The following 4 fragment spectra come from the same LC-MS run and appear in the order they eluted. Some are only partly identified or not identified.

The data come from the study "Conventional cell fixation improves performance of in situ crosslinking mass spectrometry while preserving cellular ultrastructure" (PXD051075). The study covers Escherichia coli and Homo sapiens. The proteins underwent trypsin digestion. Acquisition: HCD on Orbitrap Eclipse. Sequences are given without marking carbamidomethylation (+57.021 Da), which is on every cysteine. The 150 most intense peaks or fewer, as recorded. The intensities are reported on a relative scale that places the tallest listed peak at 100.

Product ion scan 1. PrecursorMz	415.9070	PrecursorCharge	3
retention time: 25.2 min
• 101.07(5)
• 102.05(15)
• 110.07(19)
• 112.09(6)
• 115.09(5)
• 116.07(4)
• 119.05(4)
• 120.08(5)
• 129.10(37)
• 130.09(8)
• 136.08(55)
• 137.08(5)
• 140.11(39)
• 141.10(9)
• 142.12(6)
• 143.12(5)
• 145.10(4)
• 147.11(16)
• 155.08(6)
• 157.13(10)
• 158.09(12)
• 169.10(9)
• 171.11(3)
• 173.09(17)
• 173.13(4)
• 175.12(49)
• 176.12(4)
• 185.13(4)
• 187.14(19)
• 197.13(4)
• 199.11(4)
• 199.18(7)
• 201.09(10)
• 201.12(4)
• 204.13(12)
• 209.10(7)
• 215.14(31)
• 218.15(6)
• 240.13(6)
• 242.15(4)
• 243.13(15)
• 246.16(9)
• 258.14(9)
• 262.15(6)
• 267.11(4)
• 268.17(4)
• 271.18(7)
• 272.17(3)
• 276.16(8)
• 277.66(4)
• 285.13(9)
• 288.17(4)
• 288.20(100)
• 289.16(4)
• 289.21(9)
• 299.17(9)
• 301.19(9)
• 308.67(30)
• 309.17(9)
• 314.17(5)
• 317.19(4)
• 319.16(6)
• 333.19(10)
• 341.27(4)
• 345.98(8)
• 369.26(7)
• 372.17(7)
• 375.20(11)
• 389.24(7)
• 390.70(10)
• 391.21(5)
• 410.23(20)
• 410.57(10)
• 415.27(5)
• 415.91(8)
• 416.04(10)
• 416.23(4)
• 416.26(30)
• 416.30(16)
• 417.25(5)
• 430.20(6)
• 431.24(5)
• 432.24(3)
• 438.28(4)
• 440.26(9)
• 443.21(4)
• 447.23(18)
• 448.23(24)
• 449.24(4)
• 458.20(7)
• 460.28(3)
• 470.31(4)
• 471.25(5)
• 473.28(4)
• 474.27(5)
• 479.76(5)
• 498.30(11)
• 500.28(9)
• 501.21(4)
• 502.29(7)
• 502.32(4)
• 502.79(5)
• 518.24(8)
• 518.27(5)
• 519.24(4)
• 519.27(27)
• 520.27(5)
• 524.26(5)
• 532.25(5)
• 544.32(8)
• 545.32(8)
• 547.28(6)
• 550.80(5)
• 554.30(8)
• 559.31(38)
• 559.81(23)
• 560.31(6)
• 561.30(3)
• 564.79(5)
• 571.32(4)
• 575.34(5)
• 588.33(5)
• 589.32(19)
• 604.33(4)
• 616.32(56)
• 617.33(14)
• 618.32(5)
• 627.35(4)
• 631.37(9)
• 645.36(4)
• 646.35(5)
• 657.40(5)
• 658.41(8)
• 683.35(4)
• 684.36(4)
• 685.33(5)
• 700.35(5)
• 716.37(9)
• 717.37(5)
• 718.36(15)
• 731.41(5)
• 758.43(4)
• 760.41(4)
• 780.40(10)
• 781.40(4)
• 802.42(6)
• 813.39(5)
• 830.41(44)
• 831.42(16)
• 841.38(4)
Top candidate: KNK[Propionyl]YRPDLR 80%; or something else 20%
Neutral mass: 1244.699 Da
Peak labels:
imm. R-NH3 112.09
imm. Y 136.08
imm. Y isotope 137.08
y1-NH3+ 158.09
y1+ 175.12
y1+ isotope 176.12
y2-NH3+ 271.18
y2+ 288.20
y2+ isotope 289.21
y6++ 410.23
p+++ 415.91
b7-NH3++ 471.25
b7++ 479.76
y4+ 500.28
y7++ 502.29
y7++ isotope 502.79
internal YRPD 532.25
y8-NH3++ 550.80
y8++ 559.31
y8++ isotope 559.81
y8++ 2nd isotope 560.31
y6-NH3+ 802.42

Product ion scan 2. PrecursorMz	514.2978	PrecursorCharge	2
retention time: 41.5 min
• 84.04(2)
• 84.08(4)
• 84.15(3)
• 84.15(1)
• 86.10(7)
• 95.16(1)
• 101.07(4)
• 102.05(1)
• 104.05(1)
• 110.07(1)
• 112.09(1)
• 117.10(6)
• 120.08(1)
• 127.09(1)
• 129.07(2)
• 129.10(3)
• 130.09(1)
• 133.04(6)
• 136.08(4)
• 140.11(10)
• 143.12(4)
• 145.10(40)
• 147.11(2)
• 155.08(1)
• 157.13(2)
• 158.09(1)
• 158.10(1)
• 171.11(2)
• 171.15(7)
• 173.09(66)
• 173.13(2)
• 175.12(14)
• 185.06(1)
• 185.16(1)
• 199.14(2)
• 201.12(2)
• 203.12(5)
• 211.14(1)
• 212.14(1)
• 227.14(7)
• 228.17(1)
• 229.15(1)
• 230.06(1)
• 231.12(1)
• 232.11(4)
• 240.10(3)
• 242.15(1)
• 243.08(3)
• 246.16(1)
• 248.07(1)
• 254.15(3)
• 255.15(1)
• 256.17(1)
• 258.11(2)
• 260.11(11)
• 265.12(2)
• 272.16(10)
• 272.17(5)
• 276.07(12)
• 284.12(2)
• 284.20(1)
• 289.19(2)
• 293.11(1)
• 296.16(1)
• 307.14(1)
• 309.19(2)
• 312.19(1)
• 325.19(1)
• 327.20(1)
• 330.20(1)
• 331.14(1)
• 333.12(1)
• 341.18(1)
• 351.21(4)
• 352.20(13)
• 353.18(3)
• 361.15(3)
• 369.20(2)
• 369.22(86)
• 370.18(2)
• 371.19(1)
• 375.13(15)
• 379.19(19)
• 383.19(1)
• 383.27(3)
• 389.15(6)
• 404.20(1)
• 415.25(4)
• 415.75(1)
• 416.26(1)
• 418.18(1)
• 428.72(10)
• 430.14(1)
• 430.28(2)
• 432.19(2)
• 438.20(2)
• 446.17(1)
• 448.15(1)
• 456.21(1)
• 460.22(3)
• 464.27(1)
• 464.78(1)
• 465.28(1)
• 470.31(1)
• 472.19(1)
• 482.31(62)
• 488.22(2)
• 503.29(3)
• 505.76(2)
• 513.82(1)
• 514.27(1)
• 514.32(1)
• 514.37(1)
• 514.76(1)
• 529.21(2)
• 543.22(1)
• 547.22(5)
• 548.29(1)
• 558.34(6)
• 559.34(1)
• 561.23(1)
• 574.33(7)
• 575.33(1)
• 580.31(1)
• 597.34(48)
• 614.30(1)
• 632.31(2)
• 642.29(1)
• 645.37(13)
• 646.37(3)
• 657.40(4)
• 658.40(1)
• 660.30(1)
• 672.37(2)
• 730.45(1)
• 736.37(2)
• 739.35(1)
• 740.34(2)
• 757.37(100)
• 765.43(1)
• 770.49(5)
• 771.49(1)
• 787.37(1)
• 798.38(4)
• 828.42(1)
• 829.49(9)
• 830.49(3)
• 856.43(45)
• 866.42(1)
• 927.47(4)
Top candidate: EQLVQK[Propionyl]AR 35%; or something else 65%
Neutral mass: 1026.581 Da
Peak labels:
imm. E-H2O 84.04
imm. L/I 86.10
imm. Q 101.07
a1+ 102.05
imm. R-NH3 112.09
y1-NH3+ 158.09
y1+ 175.12
b2-H2O+ 240.10
y2+ 246.16
b2+ 258.11
b3-H2O+ 353.18
b3+ 371.19
y3+ 430.28
y4+ 558.34
y4+ isotope 559.34
b5-H2O+ 580.31
y5+ 657.40
y5+ isotope 658.40
y6+ 770.49
y6+ isotope 771.49

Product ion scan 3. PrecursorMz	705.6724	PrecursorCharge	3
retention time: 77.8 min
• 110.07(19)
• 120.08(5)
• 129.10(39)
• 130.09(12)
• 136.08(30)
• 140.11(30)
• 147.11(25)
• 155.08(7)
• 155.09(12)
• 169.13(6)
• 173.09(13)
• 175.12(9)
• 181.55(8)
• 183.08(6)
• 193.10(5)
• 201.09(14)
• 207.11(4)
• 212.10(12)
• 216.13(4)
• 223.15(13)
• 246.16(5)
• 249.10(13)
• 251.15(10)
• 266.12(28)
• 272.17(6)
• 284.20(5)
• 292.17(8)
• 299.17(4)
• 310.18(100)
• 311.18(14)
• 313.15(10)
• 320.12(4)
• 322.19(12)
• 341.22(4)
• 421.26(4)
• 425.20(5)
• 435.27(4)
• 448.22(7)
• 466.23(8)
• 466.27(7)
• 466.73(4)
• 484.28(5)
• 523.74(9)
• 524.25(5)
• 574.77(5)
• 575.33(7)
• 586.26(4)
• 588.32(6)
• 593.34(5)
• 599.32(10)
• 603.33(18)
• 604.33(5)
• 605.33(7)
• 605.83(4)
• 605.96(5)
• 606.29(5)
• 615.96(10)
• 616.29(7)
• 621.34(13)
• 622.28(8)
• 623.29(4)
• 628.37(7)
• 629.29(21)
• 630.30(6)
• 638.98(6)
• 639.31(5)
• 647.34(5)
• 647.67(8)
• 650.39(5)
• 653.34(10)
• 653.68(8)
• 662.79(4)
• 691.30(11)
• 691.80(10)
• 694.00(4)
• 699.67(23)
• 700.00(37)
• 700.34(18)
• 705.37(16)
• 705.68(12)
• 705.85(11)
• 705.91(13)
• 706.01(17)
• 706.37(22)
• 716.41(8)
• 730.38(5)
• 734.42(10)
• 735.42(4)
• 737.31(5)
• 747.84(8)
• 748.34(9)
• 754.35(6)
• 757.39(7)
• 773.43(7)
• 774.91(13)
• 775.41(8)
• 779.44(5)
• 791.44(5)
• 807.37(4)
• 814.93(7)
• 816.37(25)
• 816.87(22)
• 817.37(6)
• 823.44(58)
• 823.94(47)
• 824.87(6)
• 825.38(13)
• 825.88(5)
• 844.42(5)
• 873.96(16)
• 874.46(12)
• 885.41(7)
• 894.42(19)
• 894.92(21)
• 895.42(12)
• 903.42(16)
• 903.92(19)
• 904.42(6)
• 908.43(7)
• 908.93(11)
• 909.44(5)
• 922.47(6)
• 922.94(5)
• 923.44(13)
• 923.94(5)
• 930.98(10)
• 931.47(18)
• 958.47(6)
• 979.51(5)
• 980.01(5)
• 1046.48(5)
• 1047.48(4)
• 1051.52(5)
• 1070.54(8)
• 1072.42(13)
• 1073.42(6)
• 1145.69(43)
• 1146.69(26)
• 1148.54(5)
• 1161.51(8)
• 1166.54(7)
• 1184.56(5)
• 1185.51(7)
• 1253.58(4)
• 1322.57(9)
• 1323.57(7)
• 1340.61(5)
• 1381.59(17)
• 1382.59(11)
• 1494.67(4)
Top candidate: EAVK[Propionyl]HIGYDDSSKGFDYK 90%
Precursor mass error: -0.1 ppm; Neutral mass: 2113.995 Da
Peak labels:
imm. H 110.07
imm. F 120.08
y1-H2O+ 129.10
y1-NH3+ 130.09
imm. Y 136.08
y1+ 147.11
a2+ 173.09
b2-H2O+ 183.08
b2+ 201.09
internal SK 216.13
internal HI-CO 223.15
internal HI 251.15
internal VK[Propionyl] 284.20
y2-H2O+ 292.17
y2+ 310.18
y2+ isotope 311.18
internal GFD 320.12
internal K[Propionyl]H 322.19
internal VK[Propionyl]H 421.26
y3+ 425.20
internal K[Propionyl]HI 435.27
internal KGFD 448.22
y8++ 466.23
b4-H2O+ 466.27
y8++ isotope 466.73
b4+ 484.28
y9++ 523.74
y9++ isotope 524.25
a5+ 593.34
b5-H2O+ 603.33
b5-H2O+ isotope 604.33
y15+++ 605.96
y15+++ isotope 606.29
b5+ 621.34
y5+ 629.29
y5+ isotope 630.30
y16+++ 638.98
y16+++ isotope 639.31
y11++ 662.79
y12++ 691.30
y12++ isotope 691.80
p-H2O+++ 699.67
p-NH3+++ 700.00
p-NH3+++ isotope 700.34
p+++ 705.68
p+++ isotope 706.01
b6-H2O+ 716.41
b6+ 734.42
b6+ isotope 735.42
y13++ 747.84
y13++ isotope 748.34
y6+ 757.39
b7-H2O+ 773.43
b7+ 791.44
y14-H2O++ 807.37
y14++ 816.37
y14++ isotope 816.87
y14++ 2nd isotope 817.37
y7+ 844.42
b16-H2O++ 894.42
b16-H2O++ isotope 894.92
b16-H2O++ 2nd isotope 895.42
b16++ 903.42
b16++ isotope 903.92
b16++ 2nd isotope 904.42
y15++ 908.43
y15++ isotope 908.93
y15++ 2nd isotope 909.44
y9+ 1046.48
y9+ isotope 1047.48
b9-H2O+ 1051.52
y10+ 1161.51
b10-H2O+ 1166.54
b10+ 1184.56
b11-H2O+ 1253.58
b12-H2O+ 1340.61
y12+ 1381.59
y12+ isotope 1382.59
y13+ 1494.67

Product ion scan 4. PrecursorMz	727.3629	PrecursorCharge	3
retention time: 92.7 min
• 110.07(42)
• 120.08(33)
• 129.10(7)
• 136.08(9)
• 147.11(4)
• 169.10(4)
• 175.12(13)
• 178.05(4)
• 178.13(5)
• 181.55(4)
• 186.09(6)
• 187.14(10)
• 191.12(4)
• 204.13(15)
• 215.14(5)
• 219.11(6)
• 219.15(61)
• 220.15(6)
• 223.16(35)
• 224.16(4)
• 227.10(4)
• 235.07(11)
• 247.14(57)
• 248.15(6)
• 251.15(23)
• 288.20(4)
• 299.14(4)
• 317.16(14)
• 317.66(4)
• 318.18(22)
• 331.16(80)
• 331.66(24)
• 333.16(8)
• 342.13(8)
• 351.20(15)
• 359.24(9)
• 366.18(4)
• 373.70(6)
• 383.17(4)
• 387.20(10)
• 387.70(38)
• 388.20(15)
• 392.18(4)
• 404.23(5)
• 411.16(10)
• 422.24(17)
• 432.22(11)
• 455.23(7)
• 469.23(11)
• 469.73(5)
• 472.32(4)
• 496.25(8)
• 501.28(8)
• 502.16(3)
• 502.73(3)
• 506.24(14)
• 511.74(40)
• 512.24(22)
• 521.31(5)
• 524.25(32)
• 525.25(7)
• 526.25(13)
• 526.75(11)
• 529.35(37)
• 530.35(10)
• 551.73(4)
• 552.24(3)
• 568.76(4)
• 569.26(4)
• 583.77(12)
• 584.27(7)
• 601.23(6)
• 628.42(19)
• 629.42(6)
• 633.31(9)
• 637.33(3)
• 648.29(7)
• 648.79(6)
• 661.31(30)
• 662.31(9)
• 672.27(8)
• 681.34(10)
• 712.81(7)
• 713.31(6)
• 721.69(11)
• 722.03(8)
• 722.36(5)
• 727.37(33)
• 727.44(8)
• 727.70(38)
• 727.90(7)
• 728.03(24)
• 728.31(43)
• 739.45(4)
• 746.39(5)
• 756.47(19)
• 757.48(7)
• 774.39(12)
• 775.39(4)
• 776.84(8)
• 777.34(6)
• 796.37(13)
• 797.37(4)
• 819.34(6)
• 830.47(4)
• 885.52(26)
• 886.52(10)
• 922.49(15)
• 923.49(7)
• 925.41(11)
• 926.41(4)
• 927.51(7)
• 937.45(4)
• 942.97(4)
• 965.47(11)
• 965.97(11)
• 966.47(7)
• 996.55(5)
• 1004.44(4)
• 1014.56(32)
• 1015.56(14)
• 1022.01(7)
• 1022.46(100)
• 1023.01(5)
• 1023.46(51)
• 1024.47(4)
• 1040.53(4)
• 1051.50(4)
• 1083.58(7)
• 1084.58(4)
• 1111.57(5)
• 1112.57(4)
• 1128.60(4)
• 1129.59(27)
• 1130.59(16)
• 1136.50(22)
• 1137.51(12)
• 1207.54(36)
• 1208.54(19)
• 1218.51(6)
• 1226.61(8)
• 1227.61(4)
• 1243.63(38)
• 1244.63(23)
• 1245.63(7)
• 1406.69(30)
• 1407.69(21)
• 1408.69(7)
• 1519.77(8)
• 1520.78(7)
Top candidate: HIDSAHLYNN[Deamidated]EEQVGLAIR 99%
Precursor mass error: +0.5 ppm; Neutral mass: 2179.067 Da
Peak labels:
imm. H 110.07
imm. Y 136.08
y1+ 175.12
a2+ 223.16
a2+ isotope 224.16
b2+ 251.15
y2+ 288.20
b6++ 331.16
b6++ isotope 331.66
y3+ 359.24
b3+ 366.18
b7++ 387.70
b7++ isotope 388.20
internal DSAH 411.16
b8++ 469.23
b8++ isotope 469.73
y4+ 472.32
a5+ 496.25
b5-H2O+ 506.24
b5+ 524.25
b5+ isotope 525.25
b9++ 526.25
y5+ 529.35
y5+ isotope 530.35
b10++ 583.77
b10++ isotope 584.27
y6+ 628.42
y6+ isotope 629.42
a6+ 633.31
b11++ 648.29
b11++ isotope 648.79
b6+ 661.31
b6+ isotope 662.31
b12++ 712.81
b12++ isotope 713.31
p-NH3+++ 721.69
p-NH3+++ isotope 722.03
p-NH3+++ 2nd isotope 722.36
p+++ 727.37
p+++ isotope 727.70
p+++ 2nd isotope 728.03
y7-NH3+ 739.45
a7+ 746.39
y7+ 756.47
y7+ isotope 757.48
b7+ 774.39
b7+ isotope 775.39
b13++ 776.84
b13++ isotope 777.34
y8+ 885.52
y8+ isotope 886.52
b8+ 937.45
y17++ 965.47
y17++ isotope 965.97
y17++ 2nd isotope 966.47
y9-H2O+ 996.55
y9+ 1014.56
y9+ isotope 1015.56
y18++ 1022.01
b9+ 1051.50
y10-H2O+ 1111.57
y10-H2O+ isotope 1112.57
y10+ 1129.59
y10+ isotope 1130.59
y11-NH3+ 1226.61
y11-NH3+ isotope 1227.61
y11+ 1243.63
y11+ isotope 1244.63
y11+ 2nd isotope 1245.63
y12+ 1406.69
y12+ isotope 1407.69
y12+ 2nd isotope 1408.69
y13+ 1519.77
y13+ isotope 1520.78